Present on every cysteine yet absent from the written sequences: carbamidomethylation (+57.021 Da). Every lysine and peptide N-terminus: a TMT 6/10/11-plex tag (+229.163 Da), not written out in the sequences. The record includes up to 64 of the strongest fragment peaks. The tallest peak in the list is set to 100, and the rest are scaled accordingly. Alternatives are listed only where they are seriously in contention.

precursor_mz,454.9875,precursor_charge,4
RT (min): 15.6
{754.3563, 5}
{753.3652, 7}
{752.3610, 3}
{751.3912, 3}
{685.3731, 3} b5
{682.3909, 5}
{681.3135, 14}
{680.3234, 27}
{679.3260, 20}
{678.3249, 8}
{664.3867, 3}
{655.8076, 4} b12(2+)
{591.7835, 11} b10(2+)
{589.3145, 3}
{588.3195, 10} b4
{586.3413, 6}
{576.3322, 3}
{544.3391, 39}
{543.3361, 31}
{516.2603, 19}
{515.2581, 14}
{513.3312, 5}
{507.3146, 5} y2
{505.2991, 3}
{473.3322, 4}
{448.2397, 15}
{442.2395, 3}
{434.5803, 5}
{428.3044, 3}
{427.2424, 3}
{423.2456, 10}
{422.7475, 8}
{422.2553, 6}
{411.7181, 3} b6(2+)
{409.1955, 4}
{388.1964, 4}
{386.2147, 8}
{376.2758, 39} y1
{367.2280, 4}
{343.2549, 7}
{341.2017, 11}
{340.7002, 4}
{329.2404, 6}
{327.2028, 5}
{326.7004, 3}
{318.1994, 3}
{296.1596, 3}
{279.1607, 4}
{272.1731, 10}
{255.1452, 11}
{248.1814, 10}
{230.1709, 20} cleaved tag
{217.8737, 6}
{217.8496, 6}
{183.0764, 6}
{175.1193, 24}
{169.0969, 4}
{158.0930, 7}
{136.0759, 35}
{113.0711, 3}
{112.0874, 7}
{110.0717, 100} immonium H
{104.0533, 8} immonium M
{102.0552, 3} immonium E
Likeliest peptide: GTAEPHSASDAGMK (confidence 90%)
PTMs: only the fixed ones
Elemental formula: C70[13C]8H127N19[15N]2O26S
Share of listed intensity explained: 30%
Bonds covered: 6 of 13
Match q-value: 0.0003
Neutral mass: 1815.921 Da
Order taken from the database: G1-E4, S7-D10, A11-G12

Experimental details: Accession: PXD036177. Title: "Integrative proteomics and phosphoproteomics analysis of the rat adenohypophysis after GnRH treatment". This one is from Rattus norvegicus. Conditions of this sample: material: adenohypophysis; multiplexed conditions: negative control and GnRH (gonadorelin) treated. Proteolysis: trypsin. For these measurements the instrument was Q Exactive HF and fragmentation was done by HCD.